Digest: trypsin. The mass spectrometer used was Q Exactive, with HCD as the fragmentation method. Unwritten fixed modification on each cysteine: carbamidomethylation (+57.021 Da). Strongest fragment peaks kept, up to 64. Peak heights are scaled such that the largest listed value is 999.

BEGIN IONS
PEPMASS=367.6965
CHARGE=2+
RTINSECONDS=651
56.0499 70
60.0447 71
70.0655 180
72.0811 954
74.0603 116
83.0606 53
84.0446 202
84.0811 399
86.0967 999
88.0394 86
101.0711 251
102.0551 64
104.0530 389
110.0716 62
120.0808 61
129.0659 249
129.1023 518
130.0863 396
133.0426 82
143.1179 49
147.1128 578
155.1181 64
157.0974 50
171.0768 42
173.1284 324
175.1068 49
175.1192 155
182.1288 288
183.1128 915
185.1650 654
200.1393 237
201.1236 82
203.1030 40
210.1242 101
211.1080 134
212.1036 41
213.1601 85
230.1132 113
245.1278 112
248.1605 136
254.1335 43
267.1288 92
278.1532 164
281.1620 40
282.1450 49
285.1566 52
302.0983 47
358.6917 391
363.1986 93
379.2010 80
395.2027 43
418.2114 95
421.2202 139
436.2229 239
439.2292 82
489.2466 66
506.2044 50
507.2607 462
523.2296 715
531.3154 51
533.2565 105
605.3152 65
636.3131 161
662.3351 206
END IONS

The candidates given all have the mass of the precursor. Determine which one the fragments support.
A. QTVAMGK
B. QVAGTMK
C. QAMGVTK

B: QVAGTMK. Tally of matched b and y ions: 2 for A, 6 for B and 2 for C.

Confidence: 0.99
Assigned peaks: 72.0811 (imm(V)), 74.0603 (imm(T)), 84.0446 (imm(Q-NH3)), 84.0811 (imm(K-NH3)), 101.0711 (a1), 104.0530 (imm(M)), 129.1023 (y1-H2O), 130.0863 (y1-NH3), 147.1128 (y1), 200.1393 (a2), 210.1242 (b2-H2O), 211.1080 (b2-NH3), 212.1036 (int AGT-H2O), 230.1132 (int AGT), 245.1278 (y5-H2O++), 254.1335 (y5++), 278.1532 (y2), 281.1620 (b3-H2O), 282.1450 (b3-NH3), 358.6917 (prec-H2O++), 379.2010 (y3), 418.2114 (y4-H2O), 436.2229 (y4), 439.2292 (b5-H2O), 489.2466 (y5-H2O), 507.2607 (y5)